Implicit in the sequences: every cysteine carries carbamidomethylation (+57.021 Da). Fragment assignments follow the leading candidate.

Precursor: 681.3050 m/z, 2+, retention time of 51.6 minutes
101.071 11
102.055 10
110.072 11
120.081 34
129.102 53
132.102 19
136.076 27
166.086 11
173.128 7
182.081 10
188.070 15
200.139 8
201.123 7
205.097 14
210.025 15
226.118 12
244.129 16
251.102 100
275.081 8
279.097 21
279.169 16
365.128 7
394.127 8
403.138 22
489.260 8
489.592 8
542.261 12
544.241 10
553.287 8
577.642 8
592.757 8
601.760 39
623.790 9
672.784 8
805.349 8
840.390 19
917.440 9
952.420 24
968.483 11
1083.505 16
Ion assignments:
mz,ion
132.10,y1 +L
279.17,y2 +F
840.39,y7
968.48,y8 +K
1083.51,y9 +D
542.26,y9++
623.79,y10++ +Y
279.10,b2 +DY
394.13,b3 +D
251.10,a2
672.78,parent-NH3++
205.10,int(GF)
244.13,int(DK)
365.13,int(CGF)
120.08,Imm-F
136.08,Imm-Y
Candidates:
#1 DYDKTKDCGFL 0.99
Error: -1.1 ppm
Explained intensity: 51%
Backbone bonds with an ion: 6 of 10
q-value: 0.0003
Protein match: Disks large homolog 4 (DLG4, P78352)
Protein positions: 438-448
Observed mass: 1360.595 Da

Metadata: Sample origin: Homo sapiens. Experimental condition: material: prefrontal cortex, sarkosyl-insoluble filament extract; clinical group: FTLD-TDP type C; extract: sarkosyl-insoluble, chymotrypsin digest; fraction: 1. Digested with chymotrypsin. Fragment spectra were generated by HCD and measured on Q Exactive Plus.